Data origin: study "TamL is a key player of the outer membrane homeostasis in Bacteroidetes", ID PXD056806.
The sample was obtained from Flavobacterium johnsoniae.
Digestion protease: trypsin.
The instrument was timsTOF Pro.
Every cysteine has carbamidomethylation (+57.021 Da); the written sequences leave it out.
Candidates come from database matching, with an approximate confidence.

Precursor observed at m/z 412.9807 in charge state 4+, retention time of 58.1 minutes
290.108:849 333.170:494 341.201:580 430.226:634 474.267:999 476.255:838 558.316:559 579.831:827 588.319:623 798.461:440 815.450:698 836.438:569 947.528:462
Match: TFDKLPLEFKPGEK (fairly confident)
Formula: C78H121N17O22; Share of listed intensity explained: 45%; From protein: CubicO group peptidase, beta-lactamase class C family (SAMN05444388_11120, A0A1M5T7T5); Organism: Flavobacterium johnsoniae; Observed mass: 1647.894 Da
Peaks accounted for: {"333.170": "y3 +GEK", "430.226": "y4 +P", "558.316": "y5 +K", "947.528": "y8 +LEF", "474.267": "y8(2+)", "815.450": "b7"}